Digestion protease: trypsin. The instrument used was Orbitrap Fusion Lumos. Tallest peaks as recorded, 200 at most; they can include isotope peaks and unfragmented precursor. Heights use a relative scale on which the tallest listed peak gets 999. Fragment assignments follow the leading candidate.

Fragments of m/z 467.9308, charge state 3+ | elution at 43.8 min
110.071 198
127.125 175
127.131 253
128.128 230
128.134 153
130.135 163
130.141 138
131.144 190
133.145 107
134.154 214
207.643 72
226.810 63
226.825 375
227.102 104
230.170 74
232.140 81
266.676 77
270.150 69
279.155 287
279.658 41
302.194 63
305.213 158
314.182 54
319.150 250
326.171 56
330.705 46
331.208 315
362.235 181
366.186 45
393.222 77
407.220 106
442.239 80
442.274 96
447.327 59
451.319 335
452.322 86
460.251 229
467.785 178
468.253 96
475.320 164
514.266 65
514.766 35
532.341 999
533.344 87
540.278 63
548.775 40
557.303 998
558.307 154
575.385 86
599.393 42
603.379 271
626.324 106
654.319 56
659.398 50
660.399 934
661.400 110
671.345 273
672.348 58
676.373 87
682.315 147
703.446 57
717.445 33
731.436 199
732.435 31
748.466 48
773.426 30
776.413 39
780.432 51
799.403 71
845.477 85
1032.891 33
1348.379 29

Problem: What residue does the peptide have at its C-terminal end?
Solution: R, arginine.

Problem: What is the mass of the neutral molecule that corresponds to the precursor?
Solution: 1400.771 Da, from (m/z − 1.00728) × 3.

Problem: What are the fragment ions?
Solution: 232.140 [y2]; 331.208 [y3]; 460.251 [y4]; 557.303 [y5]; 279.155 [y5++]; 671.345 [y6]; 799.403 [y8]; 362.235 [b1]; 475.320 [b2]; 532.341 [b3]; 603.379 [b4]; 660.399 [b5]; 731.436 [b6]; 845.477 [b7]; 314.182 [y3-NH3]; 442.239 [y4-H2O]; 540.278 [y5-NH3]; 270.150 [y5-H2O++]; 654.319 [y6-NH3]; 447.327 [a2]; 575.385 [a4]; 703.446 [a6]; 227.102 [internal PE]; 326.171 [internal PEV]; 305.213 [cleaved tag]; 127.125 [tag reporter]; 127.131 [tag reporter]; 128.128 [tag reporter]; 128.134 [tag reporter]; 130.135 [tag reporter]; 130.141 [tag reporter]; 131.144 [tag reporter]; 133.145 [tag reporter]; 134.154 [tag reporter]; 279.658 [y5++ isotope]; 533.344 [b3 isotope]; 558.307 [y5 isotope]; 661.400 [b5 isotope]; 672.348 [y6 isotope]; 732.435 [b6 isotope]

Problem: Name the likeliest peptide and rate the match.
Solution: (+304.21)-GLGAGANPEVGR (prob. 0.99)

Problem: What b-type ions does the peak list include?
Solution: b1, b2, b3, b4, b5, b6 and b7.